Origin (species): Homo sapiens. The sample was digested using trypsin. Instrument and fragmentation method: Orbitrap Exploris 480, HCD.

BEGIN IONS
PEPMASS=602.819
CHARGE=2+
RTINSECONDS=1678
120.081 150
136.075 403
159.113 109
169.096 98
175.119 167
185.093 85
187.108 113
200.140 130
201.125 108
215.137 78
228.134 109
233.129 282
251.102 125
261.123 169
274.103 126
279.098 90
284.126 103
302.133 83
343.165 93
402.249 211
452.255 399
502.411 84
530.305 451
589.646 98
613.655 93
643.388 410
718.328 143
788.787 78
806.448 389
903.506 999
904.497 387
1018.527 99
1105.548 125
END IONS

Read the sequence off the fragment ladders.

From precursor m/z 602.819 and charge 2+, the neutral mass comes to 1203.623 Da.

y series (read from the C-terminus; start 19.018, water plus a proton):
y1 175.119: +156.101 = R
y3 402.249: +227.130 = possibly A + R, or L/I + N, or Q + V
y4 530.305: +128.056 = Q
y5 643.388: +113.083 = L/I
y6 806.448: +163.060 = Y
y7 903.506: +97.058 = P
y8 1018.527: +115.021 = D
y9 1105.548: +87.021 = S
MH+ exceeds the last y ion by 99.08, corresponding to V

Start at 1.007 (a proton) and follow the b series from the N-terminus:
b2 187.108: +186.101 = possibly S + V
b3 302.133: +115.025 = D

The steps fix VSDPYLQ{227.130}R, where a mass stands for residues that they leave open. Any L could be I.

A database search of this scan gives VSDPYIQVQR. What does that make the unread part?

Gap 227.130 -> VQ (227.127)
Its calculated mass is 1203.625 Da, and the precursor gives 1203.623.

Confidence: 0.99
Fragment matches:
y1 175.119
y3 402.249
y4 530.305
y5 643.388
y6 806.448
y7 903.506
y7++ 452.255
y8 1018.527
y9 1105.548
b2 187.108
b3 302.133
b2-H2O 169.096
b3-H2O 284.126
a2 159.113
int(QV-CO) 200.140
int(QV) 228.134
int(PY-CO) 233.129
int(PY) 261.123
imm. Y 136.075